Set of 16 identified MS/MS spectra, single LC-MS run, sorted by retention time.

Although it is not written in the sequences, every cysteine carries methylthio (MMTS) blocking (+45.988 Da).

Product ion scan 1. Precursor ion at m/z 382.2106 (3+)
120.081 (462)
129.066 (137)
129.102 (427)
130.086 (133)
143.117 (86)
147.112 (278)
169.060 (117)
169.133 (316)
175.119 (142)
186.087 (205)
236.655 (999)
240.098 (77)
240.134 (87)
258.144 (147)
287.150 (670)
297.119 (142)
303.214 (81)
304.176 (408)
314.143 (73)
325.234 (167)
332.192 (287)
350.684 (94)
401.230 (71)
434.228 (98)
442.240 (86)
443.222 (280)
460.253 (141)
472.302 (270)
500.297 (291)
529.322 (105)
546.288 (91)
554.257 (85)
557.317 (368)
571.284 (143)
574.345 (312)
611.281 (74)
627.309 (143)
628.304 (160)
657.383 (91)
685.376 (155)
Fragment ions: immonium F = 120.081, y1-H2O = 129.102, y1-NH3 = 130.086, y1 = 147.112, int(GQ) = 186.087, y2-NH3 = 258.144, b2-NH3 = 287.150, b2 = 304.176, int(GQQ) = 314.143, y3 = 332.192, b3 = 401.230, y4-H2O = 442.240, y4-NH3 = 443.222, y4 = 460.253, a4 = 472.302, b4 = 500.297, a5 = 529.322, b5 = 557.317, y5-NH3 = 571.284, y6-NH3 = 628.304, a6 = 657.383, b6 = 685.376
Match: FRPVGQQGQK [99%]

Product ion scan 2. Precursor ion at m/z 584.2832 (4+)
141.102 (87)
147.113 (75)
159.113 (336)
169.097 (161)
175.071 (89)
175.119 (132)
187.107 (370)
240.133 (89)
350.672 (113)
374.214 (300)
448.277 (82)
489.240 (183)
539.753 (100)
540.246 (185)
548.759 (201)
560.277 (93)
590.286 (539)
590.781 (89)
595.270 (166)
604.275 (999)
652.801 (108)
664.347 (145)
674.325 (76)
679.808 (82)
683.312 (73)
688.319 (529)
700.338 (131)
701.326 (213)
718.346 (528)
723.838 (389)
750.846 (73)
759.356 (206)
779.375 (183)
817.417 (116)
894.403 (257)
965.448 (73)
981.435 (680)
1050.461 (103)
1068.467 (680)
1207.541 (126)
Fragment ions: int(PA-CO) = 141.102, int(PA) = 169.097, y1 = 175.119, int(PAA) = 240.133, y6-H2O++ = 350.672, y3 = 374.214, y4 = 489.240, b9++ = 540.246, y5 = 590.286, b10-H2O++ = 595.270, b10++ = 604.275, b11++ = 652.801, b12-NH3++ = 679.808, b12++ = 688.319, y6-H2O = 700.338, y6-NH3 = 701.326, y6 = 718.346, b13++ = 723.838, b14-NH3++ = 750.846, b14++ = 759.356, y7 = 817.417, b8 = 965.448, b10 = 1207.541
Match: ETRPSHQENQPAAAVQTDAQR [99%]

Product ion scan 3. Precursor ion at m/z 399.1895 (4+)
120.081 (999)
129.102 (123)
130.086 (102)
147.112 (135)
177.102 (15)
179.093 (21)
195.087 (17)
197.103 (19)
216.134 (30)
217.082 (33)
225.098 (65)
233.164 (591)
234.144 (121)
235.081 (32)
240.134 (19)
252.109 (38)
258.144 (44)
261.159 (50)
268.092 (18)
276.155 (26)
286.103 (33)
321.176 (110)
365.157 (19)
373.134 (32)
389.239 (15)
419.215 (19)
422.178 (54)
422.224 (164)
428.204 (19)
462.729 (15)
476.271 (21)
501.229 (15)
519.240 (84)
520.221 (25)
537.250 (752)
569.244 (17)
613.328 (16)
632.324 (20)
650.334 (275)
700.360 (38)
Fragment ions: immonium F = 120.081, y1-H2O = 129.102, y1-NH3 = 130.086, y1 = 147.112, y2-H2O = 258.144, y2 = 276.155, b3 = 365.157, y3 = 389.239, y7++ = 419.215, b4 = 422.178, y8++ = 462.729, y4 = 476.271, b5 = 569.244, y5 = 613.328, y6 = 700.360
Match: [Acetyl]-ANHGFTSHSHSLEK [99%]

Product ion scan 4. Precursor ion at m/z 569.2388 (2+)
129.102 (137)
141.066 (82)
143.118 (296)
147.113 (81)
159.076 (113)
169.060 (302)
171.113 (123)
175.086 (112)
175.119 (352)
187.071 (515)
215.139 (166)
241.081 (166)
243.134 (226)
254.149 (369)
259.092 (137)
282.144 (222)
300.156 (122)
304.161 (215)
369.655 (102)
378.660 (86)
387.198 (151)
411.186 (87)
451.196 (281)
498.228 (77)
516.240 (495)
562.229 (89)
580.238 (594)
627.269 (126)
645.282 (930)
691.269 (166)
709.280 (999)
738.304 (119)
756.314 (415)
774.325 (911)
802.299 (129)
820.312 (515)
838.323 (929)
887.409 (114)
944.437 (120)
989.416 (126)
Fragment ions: int(GL-CO) = 143.118, a2 = 159.076, b2-H2O = 169.060, int(GL) = 171.113, y1 = 175.119, b2 = 187.071, int(LE-CO) = 215.139, int(EE-H2O) = 241.081, int(LE) = 243.134, int(EE) = 259.092, b3-H2O = 282.144, b3 = 300.156, y2 = 304.161, y3-CH4SO = 387.198, b4-H2O = 411.186, y3 = 451.196, y4-CH4SO = 516.240, y4-H2O = 562.229, y4 = 580.238, y5-CH4SO = 645.282, y5-H2O = 691.269, y5 = 709.280, y6-CH4SO = 774.325, y6-H2O = 820.312, y6 = 838.323, y7-CH4SO = 887.409
Match: EGLEEEM[Oxidation]ER [99%]

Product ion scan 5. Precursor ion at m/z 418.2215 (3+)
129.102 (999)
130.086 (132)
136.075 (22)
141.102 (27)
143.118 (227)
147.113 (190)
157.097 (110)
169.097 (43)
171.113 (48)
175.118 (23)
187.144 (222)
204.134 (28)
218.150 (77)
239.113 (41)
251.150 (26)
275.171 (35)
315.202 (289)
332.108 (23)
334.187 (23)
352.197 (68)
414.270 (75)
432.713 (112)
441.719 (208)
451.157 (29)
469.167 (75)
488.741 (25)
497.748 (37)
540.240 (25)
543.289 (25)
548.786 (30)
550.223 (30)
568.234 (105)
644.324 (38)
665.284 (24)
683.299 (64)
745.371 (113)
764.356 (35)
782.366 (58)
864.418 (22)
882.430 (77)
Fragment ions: a2 = 129.102, y1-NH3 = 130.086, int(PA-CO) = 141.102, y1 = 147.113, b2 = 157.097, int(PA) = 169.097, y2 = 218.150, int(HT) = 239.113, int(IH) = 251.150, y3 = 315.202, int(TDD) = 332.108, int(TIH-H2O) = 334.187, int(TIH) = 352.197, y4 = 414.270, y8-H2O++ = 432.713, y8++ = 441.719, int(HTDD) = 469.167, y10++ = 548.786, y6 = 644.324, y7 = 745.371, y8-H2O = 864.418, y8 = 882.430
Match: GVTIHTDDVPAK [99%]

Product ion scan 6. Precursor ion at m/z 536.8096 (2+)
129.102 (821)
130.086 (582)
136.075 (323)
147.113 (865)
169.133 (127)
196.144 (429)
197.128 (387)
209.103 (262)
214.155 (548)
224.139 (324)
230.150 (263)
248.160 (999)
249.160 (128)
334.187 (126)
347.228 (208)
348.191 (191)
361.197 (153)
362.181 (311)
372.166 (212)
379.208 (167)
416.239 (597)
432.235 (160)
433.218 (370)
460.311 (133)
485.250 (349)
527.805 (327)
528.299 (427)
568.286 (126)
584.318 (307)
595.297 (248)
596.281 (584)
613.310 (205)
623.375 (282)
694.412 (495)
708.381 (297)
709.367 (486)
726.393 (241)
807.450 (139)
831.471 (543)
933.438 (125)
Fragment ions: y1-H2O = 129.102, y1-NH3 = 130.086, immonium Y = 136.075, y1 = 147.113, int(HA) = 209.103, a2 = 214.155, b2-H2O = 224.139, y2-H2O = 230.150, y2 = 248.160, y3 = 347.228, int(AYL) = 348.191, b3-H2O = 361.197, b3-NH3 = 362.181, int(HAY) = 372.166, b3 = 379.208, y7++ = 416.239, b4-H2O = 432.235, b4-NH3 = 433.218, y4 = 460.311, int(LHAY) = 485.250, prec-H2O++ = 527.805, prec-NH3++ = 528.299, b5-H2O = 595.297, b5-NH3 = 596.281, b5 = 613.310, y5 = 623.375, y6 = 694.412, b6-H2O = 708.381, b6-NH3 = 709.367, b6 = 726.393, b7-H2O = 807.450, y7 = 831.471
Match: QLHAYLVTK [99%]

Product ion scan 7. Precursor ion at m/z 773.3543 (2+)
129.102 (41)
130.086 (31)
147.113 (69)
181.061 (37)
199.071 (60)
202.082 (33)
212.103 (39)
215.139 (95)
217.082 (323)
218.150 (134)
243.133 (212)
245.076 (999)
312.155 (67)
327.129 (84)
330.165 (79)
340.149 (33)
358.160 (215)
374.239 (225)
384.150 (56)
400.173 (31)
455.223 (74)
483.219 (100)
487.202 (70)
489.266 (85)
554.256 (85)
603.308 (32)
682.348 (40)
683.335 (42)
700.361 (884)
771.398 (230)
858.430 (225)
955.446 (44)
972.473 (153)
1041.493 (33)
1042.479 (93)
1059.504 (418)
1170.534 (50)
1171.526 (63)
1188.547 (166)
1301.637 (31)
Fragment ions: y1-H2O = 129.102, y1-NH3 = 130.086, y1 = 147.113, int(SN) = 202.082, int(PN) = 212.103, int(EL-CO) = 215.139, a2 = 217.082, y2 = 218.150, int(EL) = 243.133, b2 = 245.076, int(PND) = 327.129, a3 = 330.165, b3-H2O = 340.149, b3 = 358.160, y4 = 374.239, int(PNDG) = 384.150, int(PNDGV) = 483.219, b4 = 487.202, y5 = 489.266, int(PNDGVA) = 554.256, y6 = 603.308, y7-H2O = 682.348, y7-NH3 = 683.335, y7 = 700.361, y8 = 771.398, y9 = 858.430, y10-NH3 = 955.446, y10 = 972.473, y11-H2O = 1041.493, y11-NH3 = 1042.479, y11 = 1059.504, y12-H2O = 1170.534, y12-NH3 = 1171.526, y12 = 1188.547, y13 = 1301.637
Match: DELESNSAPNDGVAK [99%]

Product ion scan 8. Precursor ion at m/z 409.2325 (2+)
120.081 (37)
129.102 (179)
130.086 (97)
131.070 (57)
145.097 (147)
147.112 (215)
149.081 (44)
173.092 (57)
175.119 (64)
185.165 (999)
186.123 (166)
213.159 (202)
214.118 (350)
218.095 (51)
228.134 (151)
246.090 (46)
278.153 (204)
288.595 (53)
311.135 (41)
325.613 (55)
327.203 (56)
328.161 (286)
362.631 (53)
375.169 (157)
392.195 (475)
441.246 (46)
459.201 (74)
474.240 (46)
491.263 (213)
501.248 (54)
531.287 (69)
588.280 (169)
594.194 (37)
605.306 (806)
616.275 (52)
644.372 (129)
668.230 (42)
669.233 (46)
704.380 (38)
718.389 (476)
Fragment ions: y1-H2O = 129.102, y1-NH3 = 130.086, y1 = 147.112, a2 = 185.165, int(NV-CO) = 186.123, b2 = 213.159, int(NV) = 214.118, int(NM-CO) = 218.095, int(LN) = 228.134, int(NM) = 246.090, y2 = 278.153, b3 = 327.203, int(NVN) = 328.161, y3-NH3 = 375.169, y3 = 392.195, int(LNVN) = 441.246, int(NVNM) = 459.201, y4-NH3 = 474.240, y4 = 491.263, y5-NH3 = 588.280, y5 = 605.306, y6 = 718.389
Match: VLNVNMK [99%]

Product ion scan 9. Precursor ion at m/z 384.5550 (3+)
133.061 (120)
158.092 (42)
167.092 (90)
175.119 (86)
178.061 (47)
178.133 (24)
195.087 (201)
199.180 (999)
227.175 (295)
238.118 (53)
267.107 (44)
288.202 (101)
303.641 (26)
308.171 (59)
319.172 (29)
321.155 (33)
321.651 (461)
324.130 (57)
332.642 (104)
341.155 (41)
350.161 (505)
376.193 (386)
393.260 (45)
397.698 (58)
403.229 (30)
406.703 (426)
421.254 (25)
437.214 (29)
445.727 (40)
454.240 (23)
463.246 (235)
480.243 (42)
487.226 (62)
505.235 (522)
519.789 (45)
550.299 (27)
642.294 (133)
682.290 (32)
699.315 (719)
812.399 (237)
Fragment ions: y1-NH3 = 158.092, int(GH-CO) = 167.092, y1 = 175.119, int(GH) = 195.087, a2 = 199.180, b2 = 227.175, int(HE) = 267.107, int(LGH) = 308.171, y3 = 319.172, y6++ = 321.651, int(GHE) = 324.130, y7-H2O++ = 341.155, y7++ = 350.161, y4 = 376.193, y8-H2O++ = 397.698, y8++ = 406.703, int(LLGH) = 421.254, int(LGHE) = 437.214, y9-H2O++ = 454.240, y9++ = 463.246, y5-H2O = 487.226, y5 = 505.235, y10++ = 519.789, y6 = 642.294, y7-NH3 = 682.290, y7 = 699.315, y8 = 812.399
Match: LLLLGHEGSGR [99%]

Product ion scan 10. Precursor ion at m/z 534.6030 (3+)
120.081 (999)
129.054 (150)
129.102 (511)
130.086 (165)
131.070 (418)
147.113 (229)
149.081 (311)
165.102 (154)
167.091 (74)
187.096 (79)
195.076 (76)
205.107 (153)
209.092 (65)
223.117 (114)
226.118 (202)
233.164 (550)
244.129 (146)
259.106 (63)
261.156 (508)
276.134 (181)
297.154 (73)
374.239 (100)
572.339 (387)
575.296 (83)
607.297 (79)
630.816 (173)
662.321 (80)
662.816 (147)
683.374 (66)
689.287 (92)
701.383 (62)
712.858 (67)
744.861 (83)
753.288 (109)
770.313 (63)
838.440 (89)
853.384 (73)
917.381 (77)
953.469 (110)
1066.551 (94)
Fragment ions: immonium F = 120.081, y1-H2O = 129.102, y1-NH3 = 130.086, y1 = 147.113, a2 = 233.164, y2-NH3 = 244.129, int(FQ) = 276.134, y3 = 374.239, y5 = 572.339, y10-CH4SO++ = 575.296, y10++ = 607.297, b11-H2O++ = 662.321, b11-NH3++ = 662.816, y6-H2O = 683.374, y6 = 701.383, y12-CH4SO++ = 712.858, y12++ = 744.861, y7 = 838.440, y8 = 953.469, y9 = 1066.551
Match: IFQM[Oxidation]IDHEPTINK [99%]

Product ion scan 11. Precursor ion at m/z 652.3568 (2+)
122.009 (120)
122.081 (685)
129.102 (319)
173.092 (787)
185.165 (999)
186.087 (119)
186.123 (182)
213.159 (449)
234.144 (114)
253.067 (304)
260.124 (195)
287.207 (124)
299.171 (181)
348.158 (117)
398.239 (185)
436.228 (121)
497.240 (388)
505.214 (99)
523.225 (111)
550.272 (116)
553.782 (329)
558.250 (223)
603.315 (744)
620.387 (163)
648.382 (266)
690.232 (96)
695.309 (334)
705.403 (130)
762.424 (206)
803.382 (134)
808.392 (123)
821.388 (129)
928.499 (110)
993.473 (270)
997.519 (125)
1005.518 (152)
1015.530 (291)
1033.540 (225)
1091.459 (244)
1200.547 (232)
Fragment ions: y1-H2O = 129.102, b2 = 186.123, y2 = 234.144, y9 = 1005.518
Match: GKLDTEALLESK [90%]

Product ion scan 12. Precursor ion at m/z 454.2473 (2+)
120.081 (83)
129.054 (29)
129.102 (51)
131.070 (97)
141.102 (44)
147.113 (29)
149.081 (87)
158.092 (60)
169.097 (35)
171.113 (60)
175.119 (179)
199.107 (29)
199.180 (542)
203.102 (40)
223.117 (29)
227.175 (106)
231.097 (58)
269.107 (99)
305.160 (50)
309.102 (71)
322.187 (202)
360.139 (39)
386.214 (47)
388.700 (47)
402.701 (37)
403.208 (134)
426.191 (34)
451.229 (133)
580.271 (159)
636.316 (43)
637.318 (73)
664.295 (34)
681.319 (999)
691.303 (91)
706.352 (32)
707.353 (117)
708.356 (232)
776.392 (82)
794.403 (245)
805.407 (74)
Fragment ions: immonium F = 120.081, y1-NH3 = 158.092, y1 = 175.119, a2 = 199.180, int(TE-CO) = 203.102, b2 = 227.175, int(TE) = 231.097, y2-NH3 = 305.160, y2 = 322.187, int(TEE) = 360.139, y6-H2O++ = 388.700, y3 = 451.229, y4 = 580.271, y5-NH3 = 664.295, y5 = 681.319, y6-H2O = 776.392, y6 = 794.403
Match: LLTEEFR [99%]

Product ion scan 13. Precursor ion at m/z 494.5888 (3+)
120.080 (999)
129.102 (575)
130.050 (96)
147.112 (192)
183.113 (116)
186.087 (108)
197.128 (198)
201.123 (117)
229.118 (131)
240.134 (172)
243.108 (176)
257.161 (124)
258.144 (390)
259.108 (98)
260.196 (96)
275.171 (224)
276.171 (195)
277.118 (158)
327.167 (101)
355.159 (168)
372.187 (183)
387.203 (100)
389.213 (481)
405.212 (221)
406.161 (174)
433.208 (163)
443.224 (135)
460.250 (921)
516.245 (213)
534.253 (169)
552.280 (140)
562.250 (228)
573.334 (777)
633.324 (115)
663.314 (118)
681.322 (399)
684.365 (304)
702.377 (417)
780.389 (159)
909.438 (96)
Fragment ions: immonium F = 120.080, y1-H2O = 129.102, y1 = 147.112, int(AN) = 186.087, int(EV-CO) = 201.123, int(EV) = 229.118, int(NQ) = 243.108, y2-H2O = 257.161, y2-NH3 = 258.144, int(EF-H2O) = 259.108, y2 = 275.171, b2 = 276.171, int(EF) = 277.118, y3-NH3 = 372.187, b3-H2O = 387.203, y3 = 389.213, b3 = 405.212, int(EFE) = 406.161, y4-NH3 = 443.224, y4 = 460.250, int(KEFE) = 534.253, b4 = 552.280, y5 = 573.334, b5-H2O = 663.314, b5 = 681.322, y6-H2O = 684.365, y6 = 702.377, b6 = 780.389, b7 = 909.438
Match: FKEFEVELANQK [90%]

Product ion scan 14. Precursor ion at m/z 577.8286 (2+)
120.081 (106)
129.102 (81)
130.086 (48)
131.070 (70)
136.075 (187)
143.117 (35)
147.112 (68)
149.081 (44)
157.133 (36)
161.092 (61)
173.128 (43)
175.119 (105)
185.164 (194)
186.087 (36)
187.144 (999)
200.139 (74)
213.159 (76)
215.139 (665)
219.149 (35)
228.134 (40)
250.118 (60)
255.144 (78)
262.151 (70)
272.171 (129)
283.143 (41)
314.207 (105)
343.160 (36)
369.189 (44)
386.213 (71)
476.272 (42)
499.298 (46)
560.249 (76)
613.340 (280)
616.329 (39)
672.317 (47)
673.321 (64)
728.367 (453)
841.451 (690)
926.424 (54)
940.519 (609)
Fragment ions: y1 = 175.119, int(LV-CO) = 185.164, a2 = 187.144, int(NL-CO) = 200.139, int(LV) = 213.159, b2 = 215.139, int(NL) = 228.134, y2-NH3 = 255.144, y2 = 272.171, b3 = 314.207, int(LDN) = 343.160, y3-NH3 = 369.189, y3 = 386.213, y4 = 499.298, y5 = 613.340, y6 = 728.367, y7 = 841.451, y8 = 940.519
Match: TLVLDNLNPR [99%]

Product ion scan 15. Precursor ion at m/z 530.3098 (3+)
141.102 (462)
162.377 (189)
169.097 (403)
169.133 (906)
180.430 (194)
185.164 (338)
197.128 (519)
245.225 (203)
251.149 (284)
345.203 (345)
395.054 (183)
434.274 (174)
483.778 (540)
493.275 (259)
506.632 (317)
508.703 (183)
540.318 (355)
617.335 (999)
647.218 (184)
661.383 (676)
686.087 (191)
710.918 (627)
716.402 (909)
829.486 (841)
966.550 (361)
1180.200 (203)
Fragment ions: a2 = 141.102, b2 = 169.097, int(PV-CO) = 169.133, int(PV) = 197.128, int(LH) = 251.149, y8++ = 483.778, int(LELH) = 493.275, y13+++ = 506.632, y9++ = 540.318, y5 = 617.335, y11++ = 661.383, y12++ = 710.918, y6 = 716.402, y7 = 829.486, y8 = 966.550
Match: APVLELHLVNQLSR [99%]

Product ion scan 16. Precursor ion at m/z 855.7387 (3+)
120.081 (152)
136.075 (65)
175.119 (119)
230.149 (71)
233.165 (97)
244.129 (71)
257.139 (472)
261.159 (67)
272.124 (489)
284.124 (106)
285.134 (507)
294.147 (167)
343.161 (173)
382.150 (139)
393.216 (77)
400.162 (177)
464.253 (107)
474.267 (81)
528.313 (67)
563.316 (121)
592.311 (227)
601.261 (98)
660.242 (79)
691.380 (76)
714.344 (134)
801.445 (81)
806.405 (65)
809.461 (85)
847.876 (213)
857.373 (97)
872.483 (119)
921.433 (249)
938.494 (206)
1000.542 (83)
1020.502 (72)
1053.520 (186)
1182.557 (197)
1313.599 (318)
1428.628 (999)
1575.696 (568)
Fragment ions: immonium Y = 136.075, y2-CH4SO = 230.149, a3 = 244.129, b3 = 272.124, int(PAD) = 284.124, y2 = 294.147, b4 = 343.161, y3 = 393.216, y4 = 464.253, y6-CH4SO = 528.313, y6 = 592.311, int(PADGPY) = 601.261, y7 = 691.380, y8 = 806.405, y9 = 921.433, y10 = 1020.502
Match: GDVAPADGPYISTAETVDDVGAAVM[Oxidation]K [90%]

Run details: Species of origin: Marchantia polymorpha. Digested with trypsin. MS/MS on Orbitrap Exploris 480, fragmentation by HCD.